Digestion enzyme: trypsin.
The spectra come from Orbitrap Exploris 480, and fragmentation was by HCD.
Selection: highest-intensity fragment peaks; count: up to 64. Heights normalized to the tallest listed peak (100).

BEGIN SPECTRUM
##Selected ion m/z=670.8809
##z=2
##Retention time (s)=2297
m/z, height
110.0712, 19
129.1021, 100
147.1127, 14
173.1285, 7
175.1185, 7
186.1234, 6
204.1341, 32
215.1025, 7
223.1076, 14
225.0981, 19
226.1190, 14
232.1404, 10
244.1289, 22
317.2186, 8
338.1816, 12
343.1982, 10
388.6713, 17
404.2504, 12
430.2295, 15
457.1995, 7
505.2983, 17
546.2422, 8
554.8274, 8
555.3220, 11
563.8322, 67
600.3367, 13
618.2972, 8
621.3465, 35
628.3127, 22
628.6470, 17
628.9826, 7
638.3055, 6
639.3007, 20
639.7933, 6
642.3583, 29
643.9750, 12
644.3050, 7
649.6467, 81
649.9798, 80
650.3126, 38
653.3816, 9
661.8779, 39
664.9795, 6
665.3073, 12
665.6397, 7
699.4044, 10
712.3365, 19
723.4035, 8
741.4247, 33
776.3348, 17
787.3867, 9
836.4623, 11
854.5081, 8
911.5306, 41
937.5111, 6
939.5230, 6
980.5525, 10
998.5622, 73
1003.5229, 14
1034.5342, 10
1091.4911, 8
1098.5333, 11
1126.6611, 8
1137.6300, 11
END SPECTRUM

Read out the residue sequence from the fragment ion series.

Neutral precursor mass: 1339.747 Da, from m/z 670.8809 at charge 2+.

Stepping through the y ions from the C-terminus, beginning from water plus a proton (19.018):
y1 147.1127: +128.0949 = K
y2 204.1341: +57.0214 = G
y3 317.2186: +113.0845 = L/I
y4 404.2504: +87.0318 = S
y5 505.2983: +101.0479 = T
y6 642.3583: +137.0600 = H
y7 741.4247: +99.0664 = V
y8 854.5081: +113.0834 = L/I
y9 911.5306: +57.0225 = G
y10 998.5622: +87.0316 = S
y11 1126.6611: +128.0989 = K
Last y ion to whole peptide (MH+): 214.09 = a gap, perhaps D + V

b series, read from the N-terminus, starting from a proton (1.007):
b2 215.1025: +214.0952 = a gap, perhaps D + V
b3 343.1982: +128.0957 = K
b4 430.2295: +87.0313 = S
b6 600.3367: +170.1072 = a gap, perhaps A + V, or G + L/I
b7 699.4044: +99.0677 = V
b8 836.4623: +137.0579 = H
b9 937.5111: +101.0488 = T
b11 1137.6300: +200.1189 = a gap, perhaps L/I + S, or T + V
Difference between MH+ less water and the last b ion: 185.11 = a gap, perhaps G + K

Combined: <214.0952>KSGLVHTSLGK. These steps give only the mass of each gap. L is written for L/I.

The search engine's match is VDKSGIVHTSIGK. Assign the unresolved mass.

214.0952: VD, 214.095 by calculation
Whole peptide: calculated 1339.746 Da, measured 1339.747.

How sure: firm
What each peak is:
- 110.0712: H immonium
- 129.1021: y1-H2O
- 147.1127: y1
- 186.1234: y2-H2O
- 204.1341: y2
- 215.1025: b2
- 244.1289: DK internal
- 317.2186: y3
- 338.1816: VHT internal
- 343.1982: b3
- 404.2504: y4
- 430.2295: b4
- 505.2983: y5
- 554.8274: y11-H2O^2
- 555.3220: y11-NH3^2
- 563.8322: y11^2
- 600.3367: b6
- 621.3465: y12^2
- 642.3583: y6
- 661.8779: prec-H2O^2
- 699.4044: b7
- 741.4247: y7
- 836.4623: b8
- 854.5081: y8
- 911.5306: y9
- 937.5111: b9
- 980.5525: y10-H2O
- 998.5622: y10
- 1126.6611: y11
- 1137.6300: b11